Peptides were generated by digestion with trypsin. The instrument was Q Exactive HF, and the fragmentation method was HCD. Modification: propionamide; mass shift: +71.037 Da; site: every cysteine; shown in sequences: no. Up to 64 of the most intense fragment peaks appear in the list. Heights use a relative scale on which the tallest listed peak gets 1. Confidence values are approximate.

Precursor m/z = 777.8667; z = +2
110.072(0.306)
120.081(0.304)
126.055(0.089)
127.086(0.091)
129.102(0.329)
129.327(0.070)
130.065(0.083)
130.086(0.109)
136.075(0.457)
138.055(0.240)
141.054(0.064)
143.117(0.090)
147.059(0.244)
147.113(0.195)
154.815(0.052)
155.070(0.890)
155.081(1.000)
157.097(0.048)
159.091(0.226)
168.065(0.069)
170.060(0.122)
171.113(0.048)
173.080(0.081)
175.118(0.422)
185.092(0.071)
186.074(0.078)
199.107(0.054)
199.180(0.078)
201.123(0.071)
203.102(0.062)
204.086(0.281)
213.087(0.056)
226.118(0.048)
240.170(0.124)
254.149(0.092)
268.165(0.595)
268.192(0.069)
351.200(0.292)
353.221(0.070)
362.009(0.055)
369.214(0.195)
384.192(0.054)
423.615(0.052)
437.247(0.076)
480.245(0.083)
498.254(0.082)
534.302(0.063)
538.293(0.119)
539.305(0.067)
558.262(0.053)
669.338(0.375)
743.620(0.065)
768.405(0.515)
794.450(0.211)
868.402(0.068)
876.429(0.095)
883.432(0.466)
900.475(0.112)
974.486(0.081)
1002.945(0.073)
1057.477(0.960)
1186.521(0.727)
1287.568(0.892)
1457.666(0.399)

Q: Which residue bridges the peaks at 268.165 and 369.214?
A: A difference of 101.049 is observed; it matches threonine (T), residue mass 101.048.

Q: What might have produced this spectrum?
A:
* PGLTECDVMTYVR (very high)

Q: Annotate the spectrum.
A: b2 = 155.081, y8 = 1057.477, y10 = 1287.568, y9 = 1186.521, b3 = 268.165, y6 = 768.405, y7 = 883.432, immonium Y = 136.075, y1 = 175.118, y12 = 1457.666, y5 = 669.338, b4-H2O = 351.200, b4 = 369.214, a3 = 240.170, y4 = 538.293, a2 = 127.086, int(GL-CO) = 143.117, b5-H2O = 480.245, b5 = 498.254, y3 = 437.247, int(GL) = 171.113

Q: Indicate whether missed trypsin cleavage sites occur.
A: Count: 0.

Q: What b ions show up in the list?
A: b2, b3, b4 and b5.